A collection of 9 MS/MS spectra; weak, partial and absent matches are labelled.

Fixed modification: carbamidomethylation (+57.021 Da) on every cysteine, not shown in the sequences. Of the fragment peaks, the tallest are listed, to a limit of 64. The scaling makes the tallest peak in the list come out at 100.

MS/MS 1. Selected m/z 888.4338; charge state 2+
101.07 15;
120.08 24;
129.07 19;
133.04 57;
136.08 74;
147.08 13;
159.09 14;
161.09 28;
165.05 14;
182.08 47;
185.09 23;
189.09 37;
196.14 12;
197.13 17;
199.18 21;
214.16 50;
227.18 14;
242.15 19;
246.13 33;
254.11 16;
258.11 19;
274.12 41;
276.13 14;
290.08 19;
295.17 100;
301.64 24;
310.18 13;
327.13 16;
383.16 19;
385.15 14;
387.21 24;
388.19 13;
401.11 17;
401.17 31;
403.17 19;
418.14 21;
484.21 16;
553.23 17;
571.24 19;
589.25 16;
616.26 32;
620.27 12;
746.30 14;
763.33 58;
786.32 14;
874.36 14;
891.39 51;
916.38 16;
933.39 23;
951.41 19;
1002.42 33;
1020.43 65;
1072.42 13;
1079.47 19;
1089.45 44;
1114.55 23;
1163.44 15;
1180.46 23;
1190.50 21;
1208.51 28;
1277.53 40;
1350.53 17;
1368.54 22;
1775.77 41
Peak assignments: 310.18: y2 | 1114.55: y9 | 242.15: b2 | 387.21: b3-H2O | 388.19: b3-NH3 | 874.36: b7-H2O | 101.07: a1 | 214.16: a2 | 136.08: Imm-Y | 159.09: Imm-W
Match: QIYAWDDGYQIIYK (confidence 60%)

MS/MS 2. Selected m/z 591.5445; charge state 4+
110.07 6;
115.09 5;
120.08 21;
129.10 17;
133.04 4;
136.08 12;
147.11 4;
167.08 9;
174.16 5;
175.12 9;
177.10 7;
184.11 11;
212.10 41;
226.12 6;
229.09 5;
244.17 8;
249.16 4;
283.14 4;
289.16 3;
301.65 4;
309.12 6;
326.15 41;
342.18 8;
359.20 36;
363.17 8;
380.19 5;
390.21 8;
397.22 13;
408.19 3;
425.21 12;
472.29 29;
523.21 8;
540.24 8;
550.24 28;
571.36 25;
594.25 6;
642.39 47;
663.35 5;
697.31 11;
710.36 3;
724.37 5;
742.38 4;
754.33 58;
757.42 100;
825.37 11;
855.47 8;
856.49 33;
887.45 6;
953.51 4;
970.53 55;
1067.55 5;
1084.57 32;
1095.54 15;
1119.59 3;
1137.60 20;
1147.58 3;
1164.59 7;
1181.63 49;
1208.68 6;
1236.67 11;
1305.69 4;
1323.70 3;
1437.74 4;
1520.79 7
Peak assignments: 175.12: y1 | 289.16: y2 | 390.21: y3 | 550.24: y4 | 697.31: y5 | 754.33: y6 | 825.37: y7 | 742.38: b6 | 855.47: b7 | 1137.60: b10 | 1236.67: b11 | 1323.70: b12 | 1437.74: b13 | 724.37: b6-H2O | 1119.59: b10-H2O | 1305.69: b12-H2O | 1520.79: b14-H2O | 1208.68: a11 | 283.14: int PQG | 110.07: Imm-H | 120.08: Imm-F | 133.04: Imm-C(cam)
Match: KLEFHSLPQGVSNTAGFCTNR (confidence 99%)
Modified residues: only the fixed ones

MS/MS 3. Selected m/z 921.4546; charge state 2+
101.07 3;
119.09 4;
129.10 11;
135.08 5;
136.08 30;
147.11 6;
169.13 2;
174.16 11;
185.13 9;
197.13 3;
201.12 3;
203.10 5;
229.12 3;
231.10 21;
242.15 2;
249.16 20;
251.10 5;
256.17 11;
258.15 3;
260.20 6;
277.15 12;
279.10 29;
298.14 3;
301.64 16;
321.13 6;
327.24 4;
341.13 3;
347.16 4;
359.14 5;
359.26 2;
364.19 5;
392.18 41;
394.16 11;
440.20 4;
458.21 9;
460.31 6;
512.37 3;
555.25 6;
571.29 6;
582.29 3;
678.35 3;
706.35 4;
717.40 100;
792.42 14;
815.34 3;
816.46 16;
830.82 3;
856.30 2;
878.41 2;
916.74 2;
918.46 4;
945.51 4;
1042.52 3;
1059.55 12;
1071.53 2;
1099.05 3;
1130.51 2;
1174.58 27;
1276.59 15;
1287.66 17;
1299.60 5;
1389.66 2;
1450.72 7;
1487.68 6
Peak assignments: 147.11: y1 | 260.20: y2 | 359.26: y3 | 460.31: y4 | 717.40: y6 | 816.46: y7 | 945.51: y8 | 1059.55: y9 | 1174.58: y10 | 1287.66: y11 | 1450.72: y12 | 279.10: b2 | 392.18: b3 | 555.25: b4 | 129.10: y1-H2O | 1042.52: y9-NH3 | 251.10: a2 | 364.19: a3 | 169.13: int VP-CO | 197.13: int VP | 201.12: int TV | 229.12: int DI | 249.16: int IY-CO | 277.15: int IY | 341.13: int PCT-H2O | 359.14: int PCT | 458.21: int VPCT | 571.29: int PCTVL | 136.08: Imm-Y
Match: YDIYLDNEVPCTVLK (confidence 99%)
Modified residues: only the fixed ones; From protein: Serine protease inhibitor A6 (serpina3m.L, A0A1L8F9L2)

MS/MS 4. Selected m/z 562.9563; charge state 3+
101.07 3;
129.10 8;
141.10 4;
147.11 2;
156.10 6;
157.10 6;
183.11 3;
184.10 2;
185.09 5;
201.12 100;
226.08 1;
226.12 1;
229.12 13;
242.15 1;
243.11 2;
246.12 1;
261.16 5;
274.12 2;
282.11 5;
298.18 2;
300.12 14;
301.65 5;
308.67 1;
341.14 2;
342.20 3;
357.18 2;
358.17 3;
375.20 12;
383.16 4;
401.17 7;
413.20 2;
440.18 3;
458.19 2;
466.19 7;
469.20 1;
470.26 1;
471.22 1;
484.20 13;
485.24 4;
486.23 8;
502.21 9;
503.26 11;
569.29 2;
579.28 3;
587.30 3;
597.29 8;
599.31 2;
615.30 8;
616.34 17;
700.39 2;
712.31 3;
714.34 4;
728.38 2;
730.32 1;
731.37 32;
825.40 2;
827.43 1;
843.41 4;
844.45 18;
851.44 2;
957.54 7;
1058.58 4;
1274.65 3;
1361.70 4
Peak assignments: 147.11: y1 | 261.16: y2 | 375.20: y3 | 503.26: y4 | 616.34: y5 | 308.67: y5^2 | 731.37: y6 | 844.45: y7 | 957.54: y8 | 1058.58: y9 | 1274.65: y11 | 1361.70: y12 | 229.12: b2 | 413.20: b4 | 730.32: b7 | 843.41: b8 | 129.10: y1-H2O | 358.17: y3-NH3 | 485.24: y4-H2O | 486.23: y4-NH3 | 599.31: y5-NH3 | 714.34: y6-NH3 | 827.43: y7-NH3 | 712.31: b7-H2O | 825.40: b8-H2O | 201.12: a2 | 298.18: a3 | 157.10: int PS-CO | 185.09: int PS | 242.15: int LQ | 243.11: int QN | 282.11: int PSD-H2O | 300.12: int PSD | 342.20: int LLD | 357.18: int DLQ | 401.17: int PSDT | 470.26: int LDLQ | 471.22: int DLQN | 502.21: int PSDTT | 615.30: int PSDTTL | 101.07: Imm-Q
Match: DIPSDTTLLDLQNNK (confidence 99%)
Modified residues: none

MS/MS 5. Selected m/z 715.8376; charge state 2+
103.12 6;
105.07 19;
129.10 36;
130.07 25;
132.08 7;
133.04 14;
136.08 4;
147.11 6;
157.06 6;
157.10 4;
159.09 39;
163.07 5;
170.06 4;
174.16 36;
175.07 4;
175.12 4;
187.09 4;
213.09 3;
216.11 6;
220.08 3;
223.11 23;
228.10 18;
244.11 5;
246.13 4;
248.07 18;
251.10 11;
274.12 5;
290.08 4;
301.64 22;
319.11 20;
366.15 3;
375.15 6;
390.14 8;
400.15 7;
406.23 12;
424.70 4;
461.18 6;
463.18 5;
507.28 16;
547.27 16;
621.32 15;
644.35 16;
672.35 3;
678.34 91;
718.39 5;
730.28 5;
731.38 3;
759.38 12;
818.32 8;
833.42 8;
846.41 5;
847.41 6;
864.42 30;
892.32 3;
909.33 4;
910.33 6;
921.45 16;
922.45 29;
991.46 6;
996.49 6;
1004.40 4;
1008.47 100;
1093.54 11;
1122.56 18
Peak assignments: 147.11: y1 | 718.39: y6 | 833.42: y7 | 996.49: y8 | 1093.54: y9 | 547.27: y9^2 | 251.10: b2 | 129.10: y1-H2O | 223.11: a2 | 136.08: Imm-Y
Match: SYSPYDIEESIK (confidence 90%)
Modified residues: none

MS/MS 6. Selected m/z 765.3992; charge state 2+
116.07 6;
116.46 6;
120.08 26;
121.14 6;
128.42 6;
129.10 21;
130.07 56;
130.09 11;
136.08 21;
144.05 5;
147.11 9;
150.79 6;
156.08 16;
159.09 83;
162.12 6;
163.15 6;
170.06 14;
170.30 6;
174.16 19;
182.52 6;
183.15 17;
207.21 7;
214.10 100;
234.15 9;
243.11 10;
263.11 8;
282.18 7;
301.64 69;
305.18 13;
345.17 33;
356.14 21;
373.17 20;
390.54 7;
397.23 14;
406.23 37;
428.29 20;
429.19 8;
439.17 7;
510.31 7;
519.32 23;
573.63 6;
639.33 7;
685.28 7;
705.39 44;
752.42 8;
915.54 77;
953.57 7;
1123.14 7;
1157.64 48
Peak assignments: 147.11: y1 | 234.15: y2 | 305.18: y3 | 406.23: y4 | 519.32: y5 | 705.39: y6 | 915.54: y8 | 1157.64: y11 | 373.17: b2 | 129.10: y1-H2O | 130.09: y1-NH3 | 345.17: a2 | 243.11: int GGQ | 397.23: int PIW | 429.19: int WGGQ | 510.31: int PIWI | 159.09: Imm-W
Match: WWGGQPIWITASK (confidence 99%)
Modified residues: none

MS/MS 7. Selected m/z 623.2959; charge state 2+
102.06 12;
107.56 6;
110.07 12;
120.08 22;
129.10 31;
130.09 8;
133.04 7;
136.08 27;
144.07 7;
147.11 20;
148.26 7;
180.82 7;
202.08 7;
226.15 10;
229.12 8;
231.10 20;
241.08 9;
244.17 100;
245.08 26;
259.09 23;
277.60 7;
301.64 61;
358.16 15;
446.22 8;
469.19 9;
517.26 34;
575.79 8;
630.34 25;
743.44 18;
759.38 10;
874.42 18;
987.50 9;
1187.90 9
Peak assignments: 147.11: y1 | 244.17: y2 | 446.22: y4 | 517.26: y5 | 630.34: y6 | 759.38: y7 | 874.42: y8 | 987.50: y9 | 259.09: b2 | 129.10: y1-H2O | 130.09: y1-NH3 | 226.15: y2-H2O | 241.08: b2-H2O | 469.19: b4-H2O | 102.06: a1 | 231.10: a2 | 229.12: int LD | 245.08: int DE | 358.16: int ELD
Match: EELDEIASDPK (confidence 99%)
Modified residues: none; From protein: VWFA domain-containing protein (col22a1.L, A0A974CQP9)

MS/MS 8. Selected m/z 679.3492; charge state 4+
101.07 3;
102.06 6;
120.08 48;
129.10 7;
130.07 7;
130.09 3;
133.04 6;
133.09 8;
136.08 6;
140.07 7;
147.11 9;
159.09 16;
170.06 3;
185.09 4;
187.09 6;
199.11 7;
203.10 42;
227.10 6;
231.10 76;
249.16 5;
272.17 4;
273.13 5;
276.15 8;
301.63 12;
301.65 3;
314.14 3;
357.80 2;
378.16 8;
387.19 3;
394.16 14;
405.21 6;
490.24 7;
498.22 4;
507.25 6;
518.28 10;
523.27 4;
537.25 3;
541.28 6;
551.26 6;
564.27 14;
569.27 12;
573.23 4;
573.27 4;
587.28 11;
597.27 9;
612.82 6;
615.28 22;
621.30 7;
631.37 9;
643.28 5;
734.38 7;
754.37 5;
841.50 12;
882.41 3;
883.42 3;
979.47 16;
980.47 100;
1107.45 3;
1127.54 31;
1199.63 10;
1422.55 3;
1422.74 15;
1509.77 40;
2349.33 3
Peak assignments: 147.11: y1 | 276.15: y2 | 203.10: y3^2 | 518.28: y4 | 631.37: y5 | 841.50: y7 | 1199.63: y10 | 231.10: b2 | 394.16: b3 | 507.25: b4 | 129.10: y1-H2O | 130.09: y1-NH3 | 387.19: y3-H2O | 405.21: int YIQ | 569.27: int PTCPL | 621.30: int PEVASH | 101.07: Imm-Q | 102.06: Imm-E | 120.08: Imm-F | 133.04: Imm-C(cam) | 136.08: Imm-Y
Match: TEYIQFPEVASHLPTCPLIIEEK (confidence 90%)
Modified residues: only the fixed ones

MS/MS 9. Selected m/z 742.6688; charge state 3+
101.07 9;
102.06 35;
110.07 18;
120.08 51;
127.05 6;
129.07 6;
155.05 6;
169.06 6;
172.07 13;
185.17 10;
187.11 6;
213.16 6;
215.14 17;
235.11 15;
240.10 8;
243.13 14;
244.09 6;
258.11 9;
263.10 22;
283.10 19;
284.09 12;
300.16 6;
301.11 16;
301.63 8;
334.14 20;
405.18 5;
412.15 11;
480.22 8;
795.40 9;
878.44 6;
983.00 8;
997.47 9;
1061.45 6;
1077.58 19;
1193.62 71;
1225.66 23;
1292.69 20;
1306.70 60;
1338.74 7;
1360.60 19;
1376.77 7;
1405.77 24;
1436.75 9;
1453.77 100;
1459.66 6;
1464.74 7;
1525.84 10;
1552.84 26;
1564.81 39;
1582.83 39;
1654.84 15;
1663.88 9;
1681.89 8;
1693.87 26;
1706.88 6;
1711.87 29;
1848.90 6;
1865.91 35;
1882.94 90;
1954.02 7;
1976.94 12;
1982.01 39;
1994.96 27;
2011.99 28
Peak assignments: 1061.45: y8 | 1360.60: y11 | 1459.66: y12 | 263.10: b2 | 334.14: b3 | 405.18: b4 | 235.11: a2 | 101.07: Imm-Q | 102.06: Imm-E | 110.07: Imm-H | 120.08: Imm-F
Match: FDAAQSFVGEISDVHM[Oxidation]WDR (confidence 90%)
Modified residues: oxidation on M16

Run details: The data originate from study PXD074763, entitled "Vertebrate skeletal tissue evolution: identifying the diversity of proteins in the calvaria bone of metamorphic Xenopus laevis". Sample: Xenopus laevis. Digestion enzyme: trypsin. The peptides were measured on Q Exactive HF-X. Fragment m/z values are singly charged equivalents where a charge could be assigned, and as recorded otherwise.